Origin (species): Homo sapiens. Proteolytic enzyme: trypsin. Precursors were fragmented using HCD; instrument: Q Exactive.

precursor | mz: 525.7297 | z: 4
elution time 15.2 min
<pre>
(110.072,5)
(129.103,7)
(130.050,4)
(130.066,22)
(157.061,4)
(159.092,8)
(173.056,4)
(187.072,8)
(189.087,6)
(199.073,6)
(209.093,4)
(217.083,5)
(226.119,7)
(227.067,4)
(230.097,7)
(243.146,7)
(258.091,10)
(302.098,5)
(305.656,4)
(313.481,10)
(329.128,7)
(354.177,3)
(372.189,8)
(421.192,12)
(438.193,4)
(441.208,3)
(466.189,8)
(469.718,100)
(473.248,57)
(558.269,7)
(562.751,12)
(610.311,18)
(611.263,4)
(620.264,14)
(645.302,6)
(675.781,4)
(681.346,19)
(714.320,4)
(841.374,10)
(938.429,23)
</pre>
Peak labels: {"473.248": "y4", "610.311": "y5 +H", "305.656": "y5++", "681.346": "y6 +A", "841.374": "y7 +C[Carbamidomethyl]", "421.192": "y7++", "938.429": "y8 +P", "469.718": "y8++", "313.481": "y8+++", "562.751": "y10++ +GE", "620.264": "y11++ +D", "243.146": "b2 +NK", "372.189": "b3 +E", "558.269": "b4 +W", "645.302": "b5 +S", "611.263": "y11-H2O++", "675.781": "y12-H2O++", "226.119": "b2-NH3", "354.177": "b3-H2O", "714.320": "b6-H2O", "173.056": "int(DG)", "187.072": "int(GE)", "189.087": "int(SE-CO)", "199.073": "int(SE-H2O)", "217.083": "int(SE)", "230.097": "int(PC[Carbamidomethyl]-CO)", "258.091": "int(PC[Carbamidomethyl])", "302.098": "int(EDG)", "329.128": "int(PC[Carbamidomethyl]A)", "466.189": "int(PC[Carbamidomethyl]AH)", "110.072": "immonium H", "159.092": "immonium W"}
Peptide call: NKEWSSEDGEPC[Carbamidomethyl]AHPNSR (0.99)
Mods: carbamidomethylation on C12
Chemical formula: C85H126N28O33S
Monoisotopic mass: 2098.8763 Da
Mass error: +6.4 ppm
Bonds covered: 11 of 17
Species: Homo sapiens
Observed mass: 2098.890 Da
Stretches of unproven order: N1-K2, S6-E7, G9-E10, P15-R18